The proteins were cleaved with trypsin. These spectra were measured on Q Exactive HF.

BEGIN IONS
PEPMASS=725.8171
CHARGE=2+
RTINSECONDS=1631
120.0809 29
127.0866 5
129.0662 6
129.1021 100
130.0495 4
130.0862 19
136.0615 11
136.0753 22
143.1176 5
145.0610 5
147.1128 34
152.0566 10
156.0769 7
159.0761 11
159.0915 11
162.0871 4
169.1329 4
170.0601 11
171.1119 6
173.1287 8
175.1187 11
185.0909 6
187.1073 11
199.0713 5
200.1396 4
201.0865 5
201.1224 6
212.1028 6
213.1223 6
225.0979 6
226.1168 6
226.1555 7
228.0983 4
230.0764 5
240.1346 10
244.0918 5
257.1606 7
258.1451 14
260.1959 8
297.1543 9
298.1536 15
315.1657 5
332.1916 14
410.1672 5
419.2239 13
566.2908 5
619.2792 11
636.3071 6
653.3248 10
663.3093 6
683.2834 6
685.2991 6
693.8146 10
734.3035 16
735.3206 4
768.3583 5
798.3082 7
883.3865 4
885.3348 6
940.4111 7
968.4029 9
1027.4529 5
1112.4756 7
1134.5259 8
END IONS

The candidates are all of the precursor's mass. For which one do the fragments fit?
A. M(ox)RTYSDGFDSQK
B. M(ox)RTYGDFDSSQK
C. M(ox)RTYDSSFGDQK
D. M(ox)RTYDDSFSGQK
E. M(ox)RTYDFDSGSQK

Best fit: D
Count of matched b and y ions: 2 for A, 2 for B, 4 for C, 10 for D and 5 for E.

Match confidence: 99%
What each peak is: 129.1021: y1-H2O+, 147.1128: y1+, 120.0809: immonium F, 136.0753: immonium Y, 130.0862: y1-NH3+, 258.1451: y2-NH3+, 332.1916: y3+, 419.2239: y4+, 619.2792: b5-CH4SO+, 693.8146: parent-CH4SO++, 653.3248: y6+, 257.1606: y2-H2O+, 798.3082: b6+, 683.2834: b5+, 636.3071: y6-NH3+, 885.3348: b7+, 768.3583: y7+, 566.2908: y5+, 315.1657: y3-NH3+, 883.3865: y8+